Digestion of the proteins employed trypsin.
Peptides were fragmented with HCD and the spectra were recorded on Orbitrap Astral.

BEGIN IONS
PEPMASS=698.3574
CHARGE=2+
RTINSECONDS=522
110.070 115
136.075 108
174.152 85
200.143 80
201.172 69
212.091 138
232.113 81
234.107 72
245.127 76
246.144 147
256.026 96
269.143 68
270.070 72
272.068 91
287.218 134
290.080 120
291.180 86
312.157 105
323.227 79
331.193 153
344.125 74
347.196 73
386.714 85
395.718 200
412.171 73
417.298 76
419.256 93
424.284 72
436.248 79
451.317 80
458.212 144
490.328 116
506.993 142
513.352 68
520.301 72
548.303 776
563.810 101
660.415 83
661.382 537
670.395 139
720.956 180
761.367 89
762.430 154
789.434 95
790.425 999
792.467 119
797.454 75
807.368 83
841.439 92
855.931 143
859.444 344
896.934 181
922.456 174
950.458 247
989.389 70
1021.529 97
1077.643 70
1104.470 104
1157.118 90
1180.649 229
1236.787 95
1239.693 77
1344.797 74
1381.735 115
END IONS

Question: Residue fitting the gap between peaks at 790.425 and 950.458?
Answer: The difference is 160.033, which corresponds to cysteine (C) with carbamidomethylation, residue mass 160.031.

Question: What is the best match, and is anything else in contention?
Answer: [TMTpro]-NELEC[Carbamidomethyl]VTNI, probability 99%

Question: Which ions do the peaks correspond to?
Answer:
246.144,y2
347.196,y3
419.256,b1
548.303,b2
661.382,b3
790.425,b4
950.458,b5
520.301,a2
762.430,a4
922.456,a5